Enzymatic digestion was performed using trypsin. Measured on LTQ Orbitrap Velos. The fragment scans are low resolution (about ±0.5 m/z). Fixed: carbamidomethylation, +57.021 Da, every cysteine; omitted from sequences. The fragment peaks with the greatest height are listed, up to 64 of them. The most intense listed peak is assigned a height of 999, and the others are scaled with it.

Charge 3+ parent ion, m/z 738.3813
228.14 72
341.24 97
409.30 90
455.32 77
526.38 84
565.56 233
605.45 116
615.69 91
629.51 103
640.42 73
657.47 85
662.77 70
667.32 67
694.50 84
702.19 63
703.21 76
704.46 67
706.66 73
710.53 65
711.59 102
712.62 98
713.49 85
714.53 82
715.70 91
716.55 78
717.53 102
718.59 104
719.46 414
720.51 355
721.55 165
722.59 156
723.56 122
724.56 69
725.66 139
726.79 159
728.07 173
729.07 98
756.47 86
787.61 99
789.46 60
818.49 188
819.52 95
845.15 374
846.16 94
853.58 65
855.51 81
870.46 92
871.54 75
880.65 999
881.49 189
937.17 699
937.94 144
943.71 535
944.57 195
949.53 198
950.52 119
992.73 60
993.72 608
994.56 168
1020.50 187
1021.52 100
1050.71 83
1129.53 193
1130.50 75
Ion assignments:
  789.46 y6
  615.69 y10 2+
  787.61 y13 2+ +ETL
  845.15 y14 2+ +D
  880.65 y15 2+ +A
  937.17 y16 2+ +L
  993.72 y17 2+ +L
  1050.71 y18 2+ +N
  228.14 b2 +LN
  341.24 b3 +L
  640.42 b6 +LAD
  870.46 b8 +ET
  1020.50 b18 2+
  853.58 b8-NH3
Candidates:
- LNLLADETLADRVDEIQER, high, 98%
Modifications: none | Theoretical neutral mass: 2212.1335 Da | Error: -5.2 ppm | Matched intensity: 36% | Backbone bonds with an ion: 10 of 18 | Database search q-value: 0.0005 | Observed mass: 2212.122 Da